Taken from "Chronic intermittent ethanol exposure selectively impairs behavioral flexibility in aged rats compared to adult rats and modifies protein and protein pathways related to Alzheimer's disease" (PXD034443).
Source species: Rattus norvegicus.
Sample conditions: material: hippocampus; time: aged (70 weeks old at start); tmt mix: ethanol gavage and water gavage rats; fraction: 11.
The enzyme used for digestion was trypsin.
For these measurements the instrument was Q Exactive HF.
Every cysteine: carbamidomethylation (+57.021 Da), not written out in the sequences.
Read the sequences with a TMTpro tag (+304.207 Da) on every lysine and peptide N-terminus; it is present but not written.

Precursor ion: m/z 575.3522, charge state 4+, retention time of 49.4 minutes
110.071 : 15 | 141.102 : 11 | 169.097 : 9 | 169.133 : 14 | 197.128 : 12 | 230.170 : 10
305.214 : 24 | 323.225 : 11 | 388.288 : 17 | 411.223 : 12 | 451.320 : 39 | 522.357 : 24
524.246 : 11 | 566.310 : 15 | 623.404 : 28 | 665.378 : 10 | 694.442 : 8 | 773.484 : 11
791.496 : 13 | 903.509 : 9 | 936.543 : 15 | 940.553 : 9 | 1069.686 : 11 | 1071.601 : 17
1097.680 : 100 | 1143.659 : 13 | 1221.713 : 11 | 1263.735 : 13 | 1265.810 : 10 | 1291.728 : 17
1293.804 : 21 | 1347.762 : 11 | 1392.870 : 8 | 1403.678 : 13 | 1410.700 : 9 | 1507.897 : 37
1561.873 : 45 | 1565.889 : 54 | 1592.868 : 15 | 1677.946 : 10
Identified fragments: 451.320 = y1; 522.357 = y2; 623.404 = y3; 694.442 = y4; 791.496 = y5; 566.310 = b3; 665.378 = b4; 1097.680 = b5; 1293.804 = b7; 1392.870 = b8; 1507.897 = b9; 773.484 = y5-18; 1069.686 = a5; 1265.810 = a7; 141.102 = internal-PA-28; 169.097 = internal-PA; 169.133 = internal-PV-28; 197.128 = internal-PV; 411.223 = internal-PVVD; 305.214 = tag ion
Hits:
  SSSVKPVVDPATAK (confidence 0.99)
Modifications: only the fixed ones
Formula: C84[13C]21H179N19[15N]6O30
Precursor error: +0.9 ppm
Bonds covered: 10 of 13
Organism: Rattus norvegicus
Observed mass: 2297.380 Da
Residues the ladder does not order: S1-S3, P6-V7